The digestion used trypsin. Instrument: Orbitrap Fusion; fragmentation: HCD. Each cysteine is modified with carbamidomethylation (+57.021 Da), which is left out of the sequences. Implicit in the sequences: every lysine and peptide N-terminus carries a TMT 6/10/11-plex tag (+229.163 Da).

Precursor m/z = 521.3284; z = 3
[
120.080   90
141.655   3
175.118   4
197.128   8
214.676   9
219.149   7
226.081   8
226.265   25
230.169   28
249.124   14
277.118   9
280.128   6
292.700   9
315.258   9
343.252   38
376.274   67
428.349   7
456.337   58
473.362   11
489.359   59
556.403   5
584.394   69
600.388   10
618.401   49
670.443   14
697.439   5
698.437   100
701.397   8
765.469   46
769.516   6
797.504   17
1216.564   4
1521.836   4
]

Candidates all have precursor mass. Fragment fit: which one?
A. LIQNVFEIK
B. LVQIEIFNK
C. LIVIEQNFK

Option A. Matches (b and y ions) = 9 for A, 2 for B and 3 for C.

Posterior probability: 0.99
Peak assignments:
y1+ +K	376.274
y2+ +I	489.359
y3+ +E	618.401
y4+ +F	765.469
b1+ +L	343.252
b2+ +I	456.337
b3+ +Q	584.394
b4+ +N	698.437
b5+ +V	797.504
y3-H2O+	600.388
a1+	315.258
a3+	556.403
a4+	670.443
a5+	769.516
internal-FE-CO	249.124
internal-FE	277.118
Imm-F	120.080
tag ion	230.169